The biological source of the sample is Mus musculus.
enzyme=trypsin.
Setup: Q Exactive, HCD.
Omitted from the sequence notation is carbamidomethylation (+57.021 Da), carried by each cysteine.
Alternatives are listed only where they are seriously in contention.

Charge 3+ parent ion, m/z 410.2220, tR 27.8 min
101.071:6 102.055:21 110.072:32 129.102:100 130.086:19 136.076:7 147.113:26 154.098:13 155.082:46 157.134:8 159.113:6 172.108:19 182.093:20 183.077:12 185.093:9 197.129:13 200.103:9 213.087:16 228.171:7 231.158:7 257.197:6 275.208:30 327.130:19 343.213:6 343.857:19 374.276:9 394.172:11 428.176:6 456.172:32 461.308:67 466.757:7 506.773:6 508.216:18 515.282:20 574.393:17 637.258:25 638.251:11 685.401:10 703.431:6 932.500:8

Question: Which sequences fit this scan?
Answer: QAPDNEISVKK
Confidence in the match: 0.99

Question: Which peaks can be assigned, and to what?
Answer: y1 at 147.113, y2 at 275.208, y3 at 374.276, y4 at 461.308, y4^2+ at 231.158, y5 at 574.393, y6 at 703.431, y8 at 932.500, y8^2+ at 466.757, y9^2+ at 515.282, y9^3+ at 343.857, b2 at 200.103, y1-H2O at 129.102, y1-NH3 at 130.086, y2-H2O at 257.197, y6-H2O^2+ at 343.213, y9-NH3^2+ at 506.773, b2-H2O at 182.093, b2-NH3 at 183.077, b4-H2O at 394.172, b5-H2O at 508.216, b6-H2O at 637.258, a1 at 101.071, a2 at 172.108, int(PD-CO) at 185.093, int(PD) at 213.087, int(VK) at 228.171, int(PDN) at 327.130, int(PDNE) at 456.172, E immonium at 102.055